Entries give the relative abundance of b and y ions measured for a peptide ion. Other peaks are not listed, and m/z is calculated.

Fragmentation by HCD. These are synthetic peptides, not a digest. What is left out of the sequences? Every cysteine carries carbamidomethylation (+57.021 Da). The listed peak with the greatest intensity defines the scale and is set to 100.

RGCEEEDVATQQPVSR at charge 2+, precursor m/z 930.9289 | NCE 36
985.543	100 [y9]
876.315	100 [b7]
175.119	35 [y1]
458.272	31 [y4]
1046.421	23 [b9]
1403.586	21 [b12]
1275.527	20 [b11]
886.474	19 [y8]
975.384	18 [b8]
761.288	17 [b6]
1100.569	17 [y10]
1229.612	15 [y11]
503.203	15 [b4]
632.246	13 [b5]
1147.468	12 [b10]
1358.655	12 [y12]
815.437	10 [y7]
586.331	9 [y5]
714.389	7 [y6]
262.151	7 [y2]
488.195	6 [b8(2+)]
574.238	4 [b10(2+)]
523.714	3 [b9(2+)]
1704.749	3 [y15]
374.160	2 [b3]
214.130	2 [b2]

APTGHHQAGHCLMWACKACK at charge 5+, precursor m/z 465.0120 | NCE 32
666.306	100 [y5]
462.215	94 [y7(2+)]
737.343	90 [y6]
378.181	81 [y3]
923.423	65 [y7]
664.293	64 [y10(2+)]
307.143	53 [y2]
506.276	51 [y4]
527.735	39 [y8(2+)]
147.113	33 [y1]
1054.463	30 [y8]
369.175	29 [y6(2+)]
333.657	27 [y5(2+)]
169.097	24 [b2]
619.942	23 [y15(3+)]
488.884	20 [y11(3+)]
584.277	17 [y9(2+)]
443.197	16 [y10(3+)]
729.343	11 [b7]
796.851	11 [y13(2+)]
718.318	10 [y18(3+)]
308.479	10 [y7(3+)]
684.636	9 [y17(3+)]
531.570	8 [y13(3+)]
929.410	8 [y15(2+)]
665.629	8 [y16(3+)]
507.891	7 [y12(3+)]
860.881	6 [y14(2+)]
253.641	6 [y4(2+)]
792.851	6 [b14(2+)]
497.734	6 [b10(2+)]
464.225	5 [b5]

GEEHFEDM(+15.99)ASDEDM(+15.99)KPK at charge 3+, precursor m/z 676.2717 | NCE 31
244.166	100 [y2]
878.392	96 [y7]
844.311	75 [b7]
965.424	71 [y8]
496.177	65 [b8(2+)]
483.216	50 [y8(2+)]
763.365	48 [y6]
187.071	40 [b2]
600.241	36 [b5]
453.173	36 [b4]
1062.383	35 [b9]
519.296	31 [y4]
634.323	30 [y5]
729.284	29 [b6]
1036.462	26 [y9]
991.346	26 [b8]
147.113	21 [y1]
260.152	18 [y4(2+)]
382.186	16 [y6(2+)]

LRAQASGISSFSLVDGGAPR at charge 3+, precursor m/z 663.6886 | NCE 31
572.279	100 [y6]
671.347	77 [y7]
457.252	67 [y5]
871.463	43 [y9]
684.379	32 [b7]
797.463	29 [b8]
784.431	26 [y8]
971.527	20 [b10]
884.495	15 [b9]
175.119	14 [y1]
272.172	12 [y2]
627.357	10 [b6]
1018.532	10 [y10]
400.230	9 [y4]
603.317	8 [b12(2+)]
442.751	8 [b9(2+)]
1118.595	8 [b11]
1205.627	8 [b12]
1105.564	7 [y11]
1192.596	4 [y12]
540.325	4 [b5]
469.288	3 [b4]
1318.711	3 [b13]
486.267	3 [b10(2+)]
343.209	3 [y3]
270.192	2 [b2]
399.235	2 [b8(2+)]

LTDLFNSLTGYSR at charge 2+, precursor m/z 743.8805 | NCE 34
897.442	100 [y8]
1044.511	97 [y9]
330.166	93 [b3]
583.283	64 [y5]
783.400	55 [y7]
1272.622	39 [y11]
696.367	33 [y6]
482.236	30 [y4]
1157.595	22 [y10]
215.139	20 [b2]
175.119	18 [y1]
262.151	11 [y2]
443.250	10 [b4]
1373.670	8 [y12]
425.214	5 [y3]
590.318	4 [b5]
791.393	2 [b7]
687.338	2 [y12(2+)]

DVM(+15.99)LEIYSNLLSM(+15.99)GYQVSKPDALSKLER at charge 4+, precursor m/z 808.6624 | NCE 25
962.993	100 [y17(2+)]
362.138	78 [b3]
1019.536	60 [y18(2+)]
604.265	36 [b5]
839.100	32 [y22(3+)]
845.960	27 [y15(2+)]
876.795	24 [y23(3+)]
475.222	24 [b4]
919.477	23 [y16(2+)]
1028.573	22 [y9]
1006.516	21 [y26(3+)]
717.349	20 [b6]
215.103	19 [b2]
1176.615	18 [y21(2+)]
957.504	16 [y25(3+)]
642.331	16 [y17(3+)]
175.119	16 [y1]
622.354	14 [y11(2+)]
784.746	13 [y21(3+)]
919.809	13 [y24(3+)]
1258.147	12 [y22(2+)]
1076.078	12 [y19(2+)]
680.026	10 [y18(3+)]
249.157	10 [y6(3+)]
817.449	8 [y14(2+)]
735.917	8 [y13(2+)]
671.888	8 [y12(2+)]
514.790	7 [y9(2+)]
967.444	7 [b8]
717.721	7 [y19(3+)]
1194.571	7 [b10]
1314.689	6 [y23(2+)]
564.309	6 [y15(3+)]
408.751	5 [y7(2+)]
613.321	5 [y16(3+)]